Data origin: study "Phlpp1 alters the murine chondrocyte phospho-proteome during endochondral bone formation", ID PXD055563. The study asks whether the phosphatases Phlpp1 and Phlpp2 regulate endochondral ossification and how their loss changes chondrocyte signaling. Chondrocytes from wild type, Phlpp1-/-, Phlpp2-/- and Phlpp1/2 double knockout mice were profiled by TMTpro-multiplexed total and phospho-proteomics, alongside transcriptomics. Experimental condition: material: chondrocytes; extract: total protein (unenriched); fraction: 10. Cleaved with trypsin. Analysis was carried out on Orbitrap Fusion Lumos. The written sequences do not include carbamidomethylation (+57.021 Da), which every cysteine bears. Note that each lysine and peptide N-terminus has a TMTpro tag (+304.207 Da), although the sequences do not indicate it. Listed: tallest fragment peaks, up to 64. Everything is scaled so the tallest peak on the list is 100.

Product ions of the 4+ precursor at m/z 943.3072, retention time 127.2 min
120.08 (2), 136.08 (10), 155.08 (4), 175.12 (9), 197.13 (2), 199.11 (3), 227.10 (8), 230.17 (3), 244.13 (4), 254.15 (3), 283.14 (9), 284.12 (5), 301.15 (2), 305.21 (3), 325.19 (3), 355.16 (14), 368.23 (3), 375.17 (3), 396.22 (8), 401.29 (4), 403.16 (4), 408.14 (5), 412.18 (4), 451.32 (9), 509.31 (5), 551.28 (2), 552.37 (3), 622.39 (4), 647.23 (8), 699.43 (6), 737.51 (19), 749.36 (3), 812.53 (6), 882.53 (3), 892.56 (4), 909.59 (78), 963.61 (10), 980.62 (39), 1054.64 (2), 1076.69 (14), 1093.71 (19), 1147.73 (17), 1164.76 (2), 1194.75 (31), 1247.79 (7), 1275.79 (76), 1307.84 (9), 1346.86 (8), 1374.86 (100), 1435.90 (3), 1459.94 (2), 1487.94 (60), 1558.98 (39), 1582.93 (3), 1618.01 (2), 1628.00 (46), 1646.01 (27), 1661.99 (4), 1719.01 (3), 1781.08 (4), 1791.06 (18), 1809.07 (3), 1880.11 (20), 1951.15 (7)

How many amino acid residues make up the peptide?
The peptide is 30 residues long.

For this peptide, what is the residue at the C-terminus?
Arginine, R.

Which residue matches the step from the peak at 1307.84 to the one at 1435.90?
With a residue mass of 128.06, glutamine (Q) matches the gap of 128.06.

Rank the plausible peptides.
KPEIAQVIASYAATGPEQLTLAPGQLILIR
Confidence: firm, 99%
Other candidates: -

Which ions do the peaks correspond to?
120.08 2 n/a
136.08 10 Y immonium
155.08 4 int. GP
175.12 9 y1
197.13 2 n/a
199.11 3 int. PE-CO
227.10 8 int. PE
230.17 3 n/a
244.13 4 int. AAT
254.15 3 n/a
283.14 9 int. PGQ
284.12 5 int. GPE
301.15 2 int. AATG
305.21 3 cleaved tag
325.19 3 n/a
355.16 14 int. PEQ
368.23 3 n/a
375.17 3 n/a
396.22 8 int. PGQL
401.29 4 y3
403.16 4 n/a
408.14 5 n/a
412.18 4 int. GPEQ
451.32 9 n/a
509.31 5 int. PGQLI
551.28 2 n/a
552.37 3 n/a
622.39 4 int. PGQLIL
647.23 8 n/a
699.43 6 n/a
737.51 19 b1
749.36 3 n/a
812.53 6 y7
882.53 3 n/a
892.56 4 y8-NH3
909.59 78 y8
963.61 10 b3
980.62 39 y9
1054.64 2 n/a
1076.69 14 b4
1093.71 19 y10
1147.73 17 b5
1164.76 2 n/a
1194.75 31 y11
1247.79 7 a6
1275.79 76 b6
1307.84 9 y12
1346.86 8 a7
1374.86 100 b7
1435.90 3 y13
1459.94 2 a8
1487.94 60 b8
1558.98 39 b9
1582.93 3 n/a
1618.01 2 a10
1628.00 46 b10-H2O
1646.01 27 b10
1661.99 4 y15
1719.01 3 y16
1781.08 4 a11
1791.06 18 b11-H2O
1809.07 3 b11
1880.11 20 b12
1951.15 7 b13

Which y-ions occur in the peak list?
y1, y3, y7, y8, y9, y10, y11, y12, y13, y15 and y16.

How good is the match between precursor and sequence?
Error -0.2 ppm vs. calculated m/z 943.3073.

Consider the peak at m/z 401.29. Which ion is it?
Peak m/z 401.29 -> y3: the last 3 residues (LIR), charge 1+.